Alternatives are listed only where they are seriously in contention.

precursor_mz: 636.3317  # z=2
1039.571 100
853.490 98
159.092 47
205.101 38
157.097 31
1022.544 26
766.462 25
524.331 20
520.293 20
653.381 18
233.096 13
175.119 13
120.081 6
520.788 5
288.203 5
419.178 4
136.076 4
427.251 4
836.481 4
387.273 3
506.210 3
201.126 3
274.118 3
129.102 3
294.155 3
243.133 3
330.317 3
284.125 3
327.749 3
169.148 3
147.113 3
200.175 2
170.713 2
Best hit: TMWSLEHVLR
Probability: 99%
Modifications: none
Formula: C57H90N16O15S
Theoretical neutral mass: 1270.6492 Da
Matched intensity: 86%
Protein match: UDP-glucuronosyltransferase (LOC113499670, A0A7E5W709)
Location: 448-457
Measured neutral mass: 1270.649 Da
Labelled peaks:
1039.571 100 y8
853.490 98 y7
159.092 47 imm(W)
205.101 38 a2
157.097 31 ?
1022.544 26 y8-17
766.462 25 y6
524.331 20 y4
520.293 20 y8^2+
653.381 18 y5
233.096 13 b2
175.119 13 y1
120.081 6 ?
520.788 5 ?
288.203 5 y2
419.178 4 b3
136.076 4 ?
427.251 4 y7^2+
836.481 4 ?
387.273 3 y3
506.210 3 b4
201.126 3 int. SL
274.118 3 int. WS
129.102 3 ?
294.155 3 ?
243.133 3 int. LE
330.317 3 ?
284.125 3 ?
327.749 3 ?
169.148 3 ?
147.113 3 ?
200.175 2 ?
170.713 2 ?

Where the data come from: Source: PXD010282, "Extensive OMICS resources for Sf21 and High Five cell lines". Organisms in this study: Spodoptera frugiperda and Trichoplusia ni. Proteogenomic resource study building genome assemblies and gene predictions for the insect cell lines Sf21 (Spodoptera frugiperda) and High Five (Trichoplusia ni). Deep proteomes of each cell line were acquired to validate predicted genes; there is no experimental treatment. Recorded for this sample: strain: High Five; material: cells; extract: tryptic peptides, high pH reversed-phase prefractionated; method: MaxQuant Andromeda peak list, HCD FTMS. The proteins underwent trypsin digestion. Peaks come from MaxQuant's processed lists, in which most multiply charged fragments are given as 1+.